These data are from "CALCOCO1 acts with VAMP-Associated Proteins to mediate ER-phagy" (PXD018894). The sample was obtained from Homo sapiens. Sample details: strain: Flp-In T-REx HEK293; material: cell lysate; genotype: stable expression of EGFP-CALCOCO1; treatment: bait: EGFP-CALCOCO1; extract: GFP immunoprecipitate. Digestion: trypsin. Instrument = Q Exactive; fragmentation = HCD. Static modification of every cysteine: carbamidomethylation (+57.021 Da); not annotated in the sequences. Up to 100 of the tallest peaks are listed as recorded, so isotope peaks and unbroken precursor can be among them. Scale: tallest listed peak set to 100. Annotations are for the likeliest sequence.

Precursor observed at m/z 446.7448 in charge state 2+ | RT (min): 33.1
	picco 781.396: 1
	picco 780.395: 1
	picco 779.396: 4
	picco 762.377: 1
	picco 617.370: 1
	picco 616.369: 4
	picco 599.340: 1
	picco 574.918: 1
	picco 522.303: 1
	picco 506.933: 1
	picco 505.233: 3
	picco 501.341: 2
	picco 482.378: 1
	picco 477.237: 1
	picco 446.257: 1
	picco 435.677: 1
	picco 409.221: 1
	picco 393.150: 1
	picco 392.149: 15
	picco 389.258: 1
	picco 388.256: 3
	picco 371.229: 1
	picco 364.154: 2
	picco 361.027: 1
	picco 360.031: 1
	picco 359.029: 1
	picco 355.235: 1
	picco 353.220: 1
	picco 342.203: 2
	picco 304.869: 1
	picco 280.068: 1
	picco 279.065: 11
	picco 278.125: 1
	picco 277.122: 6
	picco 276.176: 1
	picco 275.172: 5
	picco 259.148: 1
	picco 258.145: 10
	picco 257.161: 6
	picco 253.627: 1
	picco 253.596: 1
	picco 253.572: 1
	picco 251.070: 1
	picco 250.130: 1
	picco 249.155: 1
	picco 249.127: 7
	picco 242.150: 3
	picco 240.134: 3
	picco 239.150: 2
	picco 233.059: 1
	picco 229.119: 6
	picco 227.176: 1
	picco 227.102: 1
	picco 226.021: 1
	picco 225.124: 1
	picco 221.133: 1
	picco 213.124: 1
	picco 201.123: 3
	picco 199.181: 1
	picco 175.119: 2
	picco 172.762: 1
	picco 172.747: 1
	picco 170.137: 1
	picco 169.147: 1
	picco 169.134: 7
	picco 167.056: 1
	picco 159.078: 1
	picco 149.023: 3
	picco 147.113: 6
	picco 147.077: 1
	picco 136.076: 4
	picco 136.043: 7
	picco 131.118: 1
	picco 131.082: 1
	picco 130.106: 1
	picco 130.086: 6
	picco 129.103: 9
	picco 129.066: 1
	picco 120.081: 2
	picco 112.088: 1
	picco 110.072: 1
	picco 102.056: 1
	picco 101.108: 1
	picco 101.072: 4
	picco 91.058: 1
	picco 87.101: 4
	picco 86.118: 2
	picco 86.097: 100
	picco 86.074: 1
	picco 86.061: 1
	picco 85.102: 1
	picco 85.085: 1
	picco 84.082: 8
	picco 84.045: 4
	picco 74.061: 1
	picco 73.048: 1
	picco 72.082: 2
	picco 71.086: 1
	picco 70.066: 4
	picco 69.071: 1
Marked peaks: imm. Q-NH3 at 84.05; imm. K-NH3 at 84.08; imm. K-NH3 13C at 85.09; imm. L/I at 86.10; imm. L/I 13C at 87.10; imm. Q at 101.07; imm. K at 101.11; y1-H2O at 129.10; y1-NH3 at 130.09; y1-H2O 13C at 130.11; y1 at 147.11; int LL-CO at 199.18; int DL-CO at 201.12; int LL at 227.18; int DL at 229.12; int LQ at 242.15; a2 at 249.13; a2 13C at 250.13; int M[+31.9898]D-CO at 251.07; y2-H2O at 257.16; y2-NH3 at 258.15; y2-NH3 13C at 259.15; y2 at 275.17; y2 13C at 276.18; b2 at 277.12; b2 13C at 278.13; int M[+31.9898]D at 279.07; int M[+31.9898]D 13C at 280.07; int DLL at 342.20; int LLQ at 355.24; a3 at 364.15; y3-NH3 at 371.23; y3 at 388.26; y3 13C at 389.26; b3 at 392.15; b3 13C at 393.15; a4 at 477.24; y4 at 501.34; b4 at 505.23; y5-NH3 at 599.34; y5 at 616.37; y5 13C at 617.37; y6-NH3 at 762.38; y6 at 779.40; y6 13C at 780.40; y6 13C2 at 781.40
ID: LM[+31.9898]DLLQK
Estimated confidence: 0.90
Also possible: none found
Chemical formula: C38H69N9O13S
Precursor error: +1.7 ppm
Matched intensity: 80%
Bond coverage: 6 of 6
Source protein: Probable ATP-dependent RNA helicase DDX41 (DDX41, Q9UJV9)
Position in protein: 324-330
Stretches of unproven order: none